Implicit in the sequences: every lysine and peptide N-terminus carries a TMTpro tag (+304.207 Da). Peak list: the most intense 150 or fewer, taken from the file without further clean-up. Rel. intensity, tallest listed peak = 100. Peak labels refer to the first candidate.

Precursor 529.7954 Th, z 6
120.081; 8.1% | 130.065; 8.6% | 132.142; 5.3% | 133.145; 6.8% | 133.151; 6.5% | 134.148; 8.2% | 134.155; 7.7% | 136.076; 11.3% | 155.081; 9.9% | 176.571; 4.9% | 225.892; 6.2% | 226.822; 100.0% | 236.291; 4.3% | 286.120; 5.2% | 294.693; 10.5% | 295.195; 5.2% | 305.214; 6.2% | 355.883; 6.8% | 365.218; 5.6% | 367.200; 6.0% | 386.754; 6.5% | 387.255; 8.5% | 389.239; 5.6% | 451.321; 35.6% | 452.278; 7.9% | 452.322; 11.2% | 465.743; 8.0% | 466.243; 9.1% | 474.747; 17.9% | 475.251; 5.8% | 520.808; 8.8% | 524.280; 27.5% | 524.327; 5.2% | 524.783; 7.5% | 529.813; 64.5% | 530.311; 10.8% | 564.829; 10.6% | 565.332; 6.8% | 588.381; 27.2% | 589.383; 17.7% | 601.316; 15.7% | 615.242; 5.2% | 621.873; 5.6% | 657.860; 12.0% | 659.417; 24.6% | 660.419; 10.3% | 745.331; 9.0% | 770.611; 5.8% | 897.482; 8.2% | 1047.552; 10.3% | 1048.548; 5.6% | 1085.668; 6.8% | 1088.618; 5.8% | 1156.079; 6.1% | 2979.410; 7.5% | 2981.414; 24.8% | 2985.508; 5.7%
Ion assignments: reporter ion = 132.14, reporter ion = 133.15, reporter ion = 133.15, reporter ion = 134.15, reporter ion = 134.16, Y immonium = 136.08, internal PG = 155.08, internal GPM = 286.12, y2 2+ = 294.69, y2 2+ isotope = 295.20, cleaved tag = 305.21, b3 2+ = 367.20, y4 2+ = 386.75, y1 = 451.32, y5 2+ = 452.28, y1 isotope = 452.32, b5-H2O 2+ = 465.74, b5-H2O 2+ isotope = 466.24, b5 2+ = 474.75, b5 2+ isotope = 475.25, b6 2+ = 524.28, b6 2+ isotope = 524.78, y8 2+ = 564.83, y8 2+ isotope = 565.33, y2 = 588.38, y2 isotope = 589.38, b8 2+ = 601.32, b9 2+ = 657.86, y3 = 659.42, y3 isotope = 660.42, b6 = 1047.55, b6 isotope = 1048.55
Proposed sequence: HYQTNVPGIYAIGDVIAGPMLAHK (confidence 90%)
Theoretical neutral mass: 3172.7353 Da | Error: -2.0 ppm | Explained intensity: 52% | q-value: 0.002 | Protein: Dihydrolipoyl dehydrogenase (lpdA, Q6MJP0) | Location: 303-326 | Species: Bdellovibrio bacteriovorus

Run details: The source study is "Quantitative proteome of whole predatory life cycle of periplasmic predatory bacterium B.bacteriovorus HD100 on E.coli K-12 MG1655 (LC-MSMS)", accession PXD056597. Sample from Bdellovibrio bacteriovorus HD100. Experimental condition: strain: HD100 and K-12 MG1655; material: cell pellet; genotype: wild type; medium: Ca/HEPES buffer. Protein digestion was performed with trypsin. These spectra were measured on Orbitrap Fusion Lumos.